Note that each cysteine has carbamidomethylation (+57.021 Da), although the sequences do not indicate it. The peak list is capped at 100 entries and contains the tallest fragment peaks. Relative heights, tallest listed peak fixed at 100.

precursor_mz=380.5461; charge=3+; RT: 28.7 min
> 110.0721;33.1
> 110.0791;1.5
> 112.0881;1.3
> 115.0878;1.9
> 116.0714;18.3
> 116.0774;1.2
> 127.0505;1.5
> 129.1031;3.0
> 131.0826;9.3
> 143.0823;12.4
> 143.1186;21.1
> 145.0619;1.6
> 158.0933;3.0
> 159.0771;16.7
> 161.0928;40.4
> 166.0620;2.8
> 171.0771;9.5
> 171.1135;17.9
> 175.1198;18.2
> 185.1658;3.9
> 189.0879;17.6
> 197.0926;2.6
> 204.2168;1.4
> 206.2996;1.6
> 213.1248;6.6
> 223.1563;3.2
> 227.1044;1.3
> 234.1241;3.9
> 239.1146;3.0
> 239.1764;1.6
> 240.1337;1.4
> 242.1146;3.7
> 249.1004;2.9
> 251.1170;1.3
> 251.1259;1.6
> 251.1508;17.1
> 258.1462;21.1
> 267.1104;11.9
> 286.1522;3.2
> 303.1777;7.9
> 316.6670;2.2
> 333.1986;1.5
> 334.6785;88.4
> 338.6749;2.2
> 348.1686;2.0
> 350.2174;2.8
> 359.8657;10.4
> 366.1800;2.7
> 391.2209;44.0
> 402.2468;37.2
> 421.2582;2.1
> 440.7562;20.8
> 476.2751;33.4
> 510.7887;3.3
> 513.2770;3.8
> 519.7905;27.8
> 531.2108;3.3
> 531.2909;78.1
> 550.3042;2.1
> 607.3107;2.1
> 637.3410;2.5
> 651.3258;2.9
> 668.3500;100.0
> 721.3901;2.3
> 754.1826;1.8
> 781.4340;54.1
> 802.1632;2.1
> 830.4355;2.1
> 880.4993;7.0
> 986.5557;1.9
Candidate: TSAVLHEVQR (0.99)
Modified residues: none
Chemical formula: C48H82N16O16
Calculated monoisotopic mass: 1138.6095 Da
Share of listed intensity explained: 88%
Neutral mass: 1138.616 Da
Stretches of unproven order: none
Fragment annotation: H immonium 110.0721, R-NH3 immonium 112.0881, internal SA-CO 131.0826, internal AV-CO 143.1186, y1-NH3 158.0933, internal SA 159.0771, a2 161.0928, b2-H2O 171.0771, internal AV 171.1135, y1 175.1198, b2 189.0879, internal LH-CO 223.1563, internal HE-CO 239.1146, internal SAV-H2O 240.1337, b3-H2O 242.1146, internal HE-H2O 249.1004, internal LH 251.1508, internal SAV 258.1462, internal HE 267.1104, y2-NH3 286.1522, y2 303.1777, y5^2 334.6785, internal HEV-H2O 348.1686, internal VLH 350.2174, internal HEV 366.1800, y6^2 391.2209, y3 402.2468, internal AVLH 421.2582, y7^2 440.7562, y8^2 476.2751, y9-H2O^2 510.7887, y4-H2O 513.2770, y9^2 519.7905, y4 531.2909, y5-NH3 651.3258, y5 668.3500, y6 781.4340, y7 880.4993

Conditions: Species: Homo sapiens. The spectra were recorded with HCD fragmentation.